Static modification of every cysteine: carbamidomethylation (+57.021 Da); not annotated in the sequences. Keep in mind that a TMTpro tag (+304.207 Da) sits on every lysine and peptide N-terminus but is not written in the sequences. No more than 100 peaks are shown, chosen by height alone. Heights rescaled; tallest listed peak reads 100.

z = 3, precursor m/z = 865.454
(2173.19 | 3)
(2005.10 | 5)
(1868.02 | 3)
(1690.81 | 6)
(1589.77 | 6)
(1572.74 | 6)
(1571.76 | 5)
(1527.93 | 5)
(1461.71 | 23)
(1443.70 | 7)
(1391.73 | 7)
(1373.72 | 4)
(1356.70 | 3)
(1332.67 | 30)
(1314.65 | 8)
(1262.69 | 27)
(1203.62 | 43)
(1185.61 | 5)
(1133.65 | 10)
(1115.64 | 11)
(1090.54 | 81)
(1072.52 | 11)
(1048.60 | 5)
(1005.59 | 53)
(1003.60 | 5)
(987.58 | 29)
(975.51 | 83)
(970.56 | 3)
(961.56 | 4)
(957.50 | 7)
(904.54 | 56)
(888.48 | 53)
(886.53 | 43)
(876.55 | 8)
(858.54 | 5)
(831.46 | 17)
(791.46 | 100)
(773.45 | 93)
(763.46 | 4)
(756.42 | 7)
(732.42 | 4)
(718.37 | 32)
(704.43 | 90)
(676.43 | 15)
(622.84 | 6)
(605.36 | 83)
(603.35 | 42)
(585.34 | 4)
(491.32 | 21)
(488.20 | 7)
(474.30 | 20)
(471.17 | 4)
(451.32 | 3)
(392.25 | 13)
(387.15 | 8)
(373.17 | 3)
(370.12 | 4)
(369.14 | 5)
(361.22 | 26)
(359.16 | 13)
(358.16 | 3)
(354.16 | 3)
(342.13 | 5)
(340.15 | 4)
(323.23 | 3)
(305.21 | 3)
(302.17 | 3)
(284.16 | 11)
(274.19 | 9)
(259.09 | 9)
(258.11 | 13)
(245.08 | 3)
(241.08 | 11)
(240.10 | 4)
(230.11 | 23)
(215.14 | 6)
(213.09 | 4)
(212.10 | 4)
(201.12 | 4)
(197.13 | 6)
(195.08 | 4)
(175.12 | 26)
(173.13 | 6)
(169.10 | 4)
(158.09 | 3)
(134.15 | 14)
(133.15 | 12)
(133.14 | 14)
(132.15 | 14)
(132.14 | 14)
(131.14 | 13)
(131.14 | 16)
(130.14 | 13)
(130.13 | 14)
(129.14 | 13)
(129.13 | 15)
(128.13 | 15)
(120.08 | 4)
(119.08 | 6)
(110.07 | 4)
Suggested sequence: SVNVSLTQEELDSGLDELSVR
Confidence: 0.99
Modifications: only the fixed ones
Chemical formula: C103[13C]7H185N27[15N]2O42
Theoretical neutral mass: 2593.3407 Da
Backbone bonds with an ion: 20 of 20
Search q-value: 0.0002
Neutral mass: 2593.340 Da
Fragment assignments:
- y1, 175.12
- y2, 274.19
- y3, 361.22
- y4, 474.30
- y5, 603.35
- y6, 718.37
- y7, 831.46
- y8, 888.48
- y9, 975.51
- y10, 1090.54
- y11, 1203.62
- y12, 1332.67
- y13, 1461.71
- y14, 1589.77
- y15, 1690.81
- b1, 392.25
- b2, 491.32
- b3, 605.36
- b4, 704.43
- b5, 791.46
- b6, 904.54
- b7, 1005.59
- b8, 1133.65
- b9, 1262.69
- b10, 1391.73
- y1-NH3, 158.09
- y5-H2O, 585.34
- y9-H2O, 957.50
- y10-H2O, 1072.52
- y11-H2O, 1185.61
- y12-H2O, 1314.65
- y13-H2O, 1443.70
- y14-H2O, 1571.76
- y14-NH3, 1572.74
- b5-H2O, 773.45
- b6-H2O, 886.53
- b7-H2O, 987.58
- b8-H2O, 1115.64
- b10-H2O, 1373.72
- a4, 676.43
- a5, 763.46
- a6, 876.55
- int(SL-CO), 173.13
- int(LT-H2O), 197.13
- int(SL), 201.12
- int(TQ-H2O), 212.10
- int(LT), 215.14
- int(TQ), 230.11
- int(QE-H2O), 240.10
- int(EE-H2O), 241.08
- int(DE), 245.08
- int(QE), 258.11
- int(EE), 259.09
- int(SLT-H2O), 284.16
- int(SLT), 302.17
- int(ELD), 358.16
- int(TQE), 359.16
- int(QEE-H2O), 369.14
- int(LDSG), 373.17
- int(QEE), 387.15
- int(TQEE), 488.20
- tag ion, 305.21
- tag reporter, 128.13
- tag reporter, 129.13
- tag reporter, 129.14
- tag reporter, 130.13
- tag reporter, 130.14
- tag reporter, 131.14
- tag reporter, 131.14
- tag reporter, 132.14
- tag reporter, 132.15
- tag reporter, 133.14
- tag reporter, 133.15
- tag reporter, 134.15

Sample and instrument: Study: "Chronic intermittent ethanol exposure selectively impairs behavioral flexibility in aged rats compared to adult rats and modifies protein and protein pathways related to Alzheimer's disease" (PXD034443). Taxonomy: Rattus norvegicus. Conditions of this sample: material: hippocampus; time: aged (70 weeks old at start); tmt mix: ethanol gavage and water gavage rats; fraction: 14. The enzyme used for digestion was trypsin. Instrument used: Q Exactive HF.